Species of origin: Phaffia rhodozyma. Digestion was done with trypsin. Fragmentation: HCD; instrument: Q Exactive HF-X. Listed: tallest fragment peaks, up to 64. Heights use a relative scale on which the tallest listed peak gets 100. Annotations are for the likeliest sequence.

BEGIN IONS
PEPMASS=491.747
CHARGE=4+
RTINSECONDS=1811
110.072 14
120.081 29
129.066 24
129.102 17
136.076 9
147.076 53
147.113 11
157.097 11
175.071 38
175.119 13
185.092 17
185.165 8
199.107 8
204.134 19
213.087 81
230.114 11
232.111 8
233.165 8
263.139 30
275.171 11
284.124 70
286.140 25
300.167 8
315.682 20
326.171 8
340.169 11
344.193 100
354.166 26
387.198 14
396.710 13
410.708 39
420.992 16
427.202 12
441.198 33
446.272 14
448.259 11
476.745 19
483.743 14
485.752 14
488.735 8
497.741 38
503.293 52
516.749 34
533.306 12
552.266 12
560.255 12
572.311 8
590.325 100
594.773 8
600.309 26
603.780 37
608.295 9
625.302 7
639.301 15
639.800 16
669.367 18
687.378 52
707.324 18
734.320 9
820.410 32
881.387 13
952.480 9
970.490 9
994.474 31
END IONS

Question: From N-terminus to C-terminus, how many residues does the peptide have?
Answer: 18 residues long.

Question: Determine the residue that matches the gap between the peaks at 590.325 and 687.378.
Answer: The interval measures 97.053 and matches proline (P), residue mass 97.053.

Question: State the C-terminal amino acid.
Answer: Lysine, symbol K.

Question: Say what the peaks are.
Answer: y1 +K (147.113); y2 +G (204.134); y3 +K[GG] (446.272); y4 +G (503.293); y5 +S (590.325); y6 +P (687.378); y6++ (344.193); y9 +PDA (970.490); y9++ (485.752); b2 +SS (175.071); b7 (734.320); b8 +F (881.387); b8++ (441.198); b9 +L (994.474); b9++ (497.741); b11++ +PD (603.780); b12++ +A (639.301); y1-H2O (129.102); y5-H2O (572.311); y6-H2O (669.367); y9-H2O (952.480); y9-H2O++ (476.745); b9-H2O++ (488.735); b11-H2O++ (594.773); a2 (147.076); internal-SP-CO (157.097); internal-SP (185.092); internal-PT (199.107); internal-PD (213.087); internal-PDA (284.124); internal-SPT (286.140); internal-GK[GG] (300.167); internal-LPD (326.171); internal-SGK[GG] (387.198); internal-PTHSH (560.255); internal-PTHSHF (707.324); immonium H (110.072); immonium F (120.081); b12++ M+1 (639.800)

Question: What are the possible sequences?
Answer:
1) SSPTHSHFLPDAPSGK[GG]GK: 99%

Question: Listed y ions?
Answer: y1, y2, y3, y4, y5, y6 and y9.